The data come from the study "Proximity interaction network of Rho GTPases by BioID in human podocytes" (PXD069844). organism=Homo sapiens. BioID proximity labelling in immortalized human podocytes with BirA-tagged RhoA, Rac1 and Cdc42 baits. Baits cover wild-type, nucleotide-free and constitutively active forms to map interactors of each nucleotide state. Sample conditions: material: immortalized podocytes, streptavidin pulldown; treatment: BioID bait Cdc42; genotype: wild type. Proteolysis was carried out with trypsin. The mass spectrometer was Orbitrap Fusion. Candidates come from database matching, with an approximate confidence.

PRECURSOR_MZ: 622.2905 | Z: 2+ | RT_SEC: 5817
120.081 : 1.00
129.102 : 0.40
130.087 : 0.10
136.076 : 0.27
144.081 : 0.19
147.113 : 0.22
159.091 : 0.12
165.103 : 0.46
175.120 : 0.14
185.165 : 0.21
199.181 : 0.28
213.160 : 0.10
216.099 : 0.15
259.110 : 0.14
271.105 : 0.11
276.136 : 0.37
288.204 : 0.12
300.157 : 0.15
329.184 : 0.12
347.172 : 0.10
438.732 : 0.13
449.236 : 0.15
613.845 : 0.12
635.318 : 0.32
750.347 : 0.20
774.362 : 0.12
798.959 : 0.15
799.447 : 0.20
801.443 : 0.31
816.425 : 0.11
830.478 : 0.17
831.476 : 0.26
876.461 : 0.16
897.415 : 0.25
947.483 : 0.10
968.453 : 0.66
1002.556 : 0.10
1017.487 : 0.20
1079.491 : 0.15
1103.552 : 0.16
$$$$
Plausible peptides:
* FQAFDWGSSAK | firm
PTMs: none | Theoretical neutral mass: 1242.5669 Da | Explained intensity: 48% | Source protein: Lysosomal acid lipase/cholesteryl ester hydrolase (LIPA, P38571) | Neutral mass: 1242.566 Da | Residues the ladder does not order: F1-Q2, G7-A10
Peak identities:
y1	147.113
y5	449.236
y6	635.318
y7	750.347
y8	897.415
y9	968.453
b2	276.136
b3	347.172
y1-H2O	129.102
y1-NH3	130.087
y10-NH3	1079.491
b2-NH3	259.110
Imm-F	120.081
Imm-W	159.091